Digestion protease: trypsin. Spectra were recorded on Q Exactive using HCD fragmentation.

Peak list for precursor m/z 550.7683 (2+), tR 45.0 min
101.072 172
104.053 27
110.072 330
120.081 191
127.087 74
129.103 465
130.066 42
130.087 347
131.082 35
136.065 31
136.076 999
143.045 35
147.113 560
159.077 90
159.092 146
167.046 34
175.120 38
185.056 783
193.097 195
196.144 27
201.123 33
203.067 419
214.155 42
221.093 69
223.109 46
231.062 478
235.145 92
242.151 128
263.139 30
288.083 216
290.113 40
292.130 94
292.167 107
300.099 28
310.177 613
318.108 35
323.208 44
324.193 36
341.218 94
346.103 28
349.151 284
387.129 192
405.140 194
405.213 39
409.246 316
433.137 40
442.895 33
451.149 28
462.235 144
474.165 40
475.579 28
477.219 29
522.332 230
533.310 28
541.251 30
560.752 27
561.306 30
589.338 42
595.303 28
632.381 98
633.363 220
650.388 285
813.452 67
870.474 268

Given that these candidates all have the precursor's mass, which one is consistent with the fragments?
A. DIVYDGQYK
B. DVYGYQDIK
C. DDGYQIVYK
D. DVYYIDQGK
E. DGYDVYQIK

Choose C, DDGYQIVYK. b and y ions that find a matching peak: 2 for A, 1 for B, 10 for C, 1 for D and 3 for E.

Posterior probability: 0.99
What each peak is:
Imm-Q	101.072
y1-H2O	129.103
y1-NH3	130.087
Imm-Y	136.076
y1	147.113
internal GY-CO	193.097
a2	203.067
internal QI-CO	214.155
internal GY	221.093
b2	231.062
internal VY-CO	235.145
internal QI	242.151
internal VY	263.139
b3	288.083
internal YQ	292.130
y2-H2O	292.167
y2	310.177
internal QIV	341.218
internal GYQ	349.151
internal YQI	405.213
y3	409.246
b4-H2O	433.137
b4	451.149
internal GYQI	462.235
y4	522.332
y5-NH3	633.363
y5	650.388
y6	813.452
y7	870.474